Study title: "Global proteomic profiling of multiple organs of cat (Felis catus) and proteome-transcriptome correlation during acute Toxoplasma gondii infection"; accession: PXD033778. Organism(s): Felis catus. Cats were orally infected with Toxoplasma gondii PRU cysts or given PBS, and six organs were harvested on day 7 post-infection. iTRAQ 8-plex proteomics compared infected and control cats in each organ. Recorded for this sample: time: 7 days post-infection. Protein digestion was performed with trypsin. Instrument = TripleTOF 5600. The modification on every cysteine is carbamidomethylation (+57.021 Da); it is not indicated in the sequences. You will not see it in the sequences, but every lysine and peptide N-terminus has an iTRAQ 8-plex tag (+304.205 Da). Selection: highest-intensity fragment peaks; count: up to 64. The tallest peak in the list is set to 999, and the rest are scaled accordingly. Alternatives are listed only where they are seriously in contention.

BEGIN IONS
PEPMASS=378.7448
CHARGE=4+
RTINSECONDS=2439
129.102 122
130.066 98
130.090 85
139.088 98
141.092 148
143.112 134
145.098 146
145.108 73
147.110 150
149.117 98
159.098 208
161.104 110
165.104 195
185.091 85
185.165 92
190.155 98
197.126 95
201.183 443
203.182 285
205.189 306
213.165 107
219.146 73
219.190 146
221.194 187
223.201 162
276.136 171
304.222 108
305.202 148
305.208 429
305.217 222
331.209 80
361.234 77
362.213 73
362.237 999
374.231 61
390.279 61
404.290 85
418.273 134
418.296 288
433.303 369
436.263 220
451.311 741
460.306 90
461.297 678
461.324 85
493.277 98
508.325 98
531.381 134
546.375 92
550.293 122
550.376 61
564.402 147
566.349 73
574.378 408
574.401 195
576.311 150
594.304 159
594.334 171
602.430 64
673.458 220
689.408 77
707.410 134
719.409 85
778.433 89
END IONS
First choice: GVLVFQLK (confidence 0.90)
Modified residues: only the fixed ones | Elemental formula: C58[13C]14H122N16[15N]2O16 | Theoretical neutral mass: 1510.9697 Da | Mass error: -12.9 ppm | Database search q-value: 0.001 | Species: Felis catus | Measured neutral mass: 1510.950 Da
Assigned peaks:
- cleaved tag, 305.208
- b1, 362.237
- a2, 433.303
- y1, 451.311
- b2, 461.297
- y2, 564.402
- b3, 574.378
- b4, 673.458